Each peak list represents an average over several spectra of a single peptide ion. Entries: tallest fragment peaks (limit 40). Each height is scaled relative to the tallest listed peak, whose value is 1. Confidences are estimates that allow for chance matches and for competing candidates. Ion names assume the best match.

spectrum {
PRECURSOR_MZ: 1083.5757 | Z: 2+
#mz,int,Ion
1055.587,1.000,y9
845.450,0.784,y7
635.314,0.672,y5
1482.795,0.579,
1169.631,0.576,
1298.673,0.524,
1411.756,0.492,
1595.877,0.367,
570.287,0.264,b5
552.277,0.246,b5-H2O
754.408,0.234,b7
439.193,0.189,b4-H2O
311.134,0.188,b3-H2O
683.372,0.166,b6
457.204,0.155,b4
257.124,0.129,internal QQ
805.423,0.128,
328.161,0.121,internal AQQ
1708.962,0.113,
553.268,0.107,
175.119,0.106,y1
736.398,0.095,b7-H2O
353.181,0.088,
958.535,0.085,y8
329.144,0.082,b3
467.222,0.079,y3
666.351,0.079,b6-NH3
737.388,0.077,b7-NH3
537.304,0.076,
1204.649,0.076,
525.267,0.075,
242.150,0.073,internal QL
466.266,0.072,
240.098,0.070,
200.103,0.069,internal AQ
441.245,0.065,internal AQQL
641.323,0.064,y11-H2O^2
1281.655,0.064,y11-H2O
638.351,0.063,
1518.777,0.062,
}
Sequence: EAQQLLALEN(deam)PLPLPAYER
Match confidence: 75%
Other contenders: EAQQ(deam)LLALENPLPLPAYER (confidence 20%)
The peaks do not settle the modification site.
Source protein: Glycine--tRNA ligase alpha subunit (glyQ, P00960)

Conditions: Species of origin: Escherichia coli. The data were collected using HCD fragmentation.